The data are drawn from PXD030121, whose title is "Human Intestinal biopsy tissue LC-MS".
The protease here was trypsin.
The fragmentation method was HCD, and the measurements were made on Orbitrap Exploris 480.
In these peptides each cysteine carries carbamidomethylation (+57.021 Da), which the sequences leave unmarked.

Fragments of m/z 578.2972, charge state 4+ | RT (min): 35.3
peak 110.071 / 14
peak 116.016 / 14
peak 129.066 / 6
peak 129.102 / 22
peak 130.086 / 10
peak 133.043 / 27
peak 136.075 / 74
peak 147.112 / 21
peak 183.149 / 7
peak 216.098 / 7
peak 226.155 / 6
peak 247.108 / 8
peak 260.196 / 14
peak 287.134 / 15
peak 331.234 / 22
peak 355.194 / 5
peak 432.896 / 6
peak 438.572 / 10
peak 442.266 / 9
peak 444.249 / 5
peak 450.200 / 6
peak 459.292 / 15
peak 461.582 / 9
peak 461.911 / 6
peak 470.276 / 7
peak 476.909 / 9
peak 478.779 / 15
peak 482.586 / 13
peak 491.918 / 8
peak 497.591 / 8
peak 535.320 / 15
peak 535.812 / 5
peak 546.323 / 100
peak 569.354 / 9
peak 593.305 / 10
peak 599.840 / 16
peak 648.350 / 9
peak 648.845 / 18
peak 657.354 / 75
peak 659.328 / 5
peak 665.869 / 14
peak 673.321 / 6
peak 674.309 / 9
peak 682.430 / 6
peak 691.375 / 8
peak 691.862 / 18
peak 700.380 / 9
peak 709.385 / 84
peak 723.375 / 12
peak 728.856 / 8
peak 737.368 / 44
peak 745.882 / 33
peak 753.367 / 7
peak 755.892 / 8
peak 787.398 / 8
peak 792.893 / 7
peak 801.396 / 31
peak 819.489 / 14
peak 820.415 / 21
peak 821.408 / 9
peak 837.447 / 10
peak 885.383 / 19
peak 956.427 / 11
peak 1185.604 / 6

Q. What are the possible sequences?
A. KPLMVIHHLEDCQYSQALK 0.99

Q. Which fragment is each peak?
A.
mz,ion
147.11,y1
260.20,y2
331.23,y3
459.29,y4
546.32,y5
709.39,y6
355.19,y6^2+
837.45,y7
226.16,b2
470.28,b4
682.43,b6
819.49,b7
478.78,b8^2+
535.32,b9^2+
599.84,b10^2+
657.35,b11^2+
438.57,b11^3+
737.37,b12^2+
491.92,b12^3+
801.40,b13^2+
129.10,y1-H2O
130.09,y1-NH3
442.27,y4-NH3
691.38,y6-H2O
820.42,y7-NH3
648.35,b11-H2O^2+
648.85,b11-NH3^2+
728.86,b12-NH3^2+
216.10,int(SQ)
287.13,int(SQA)
450.20,int(YSQA)
110.07,Imm-H
133.04,Imm-C(cam)
136.08,Imm-Y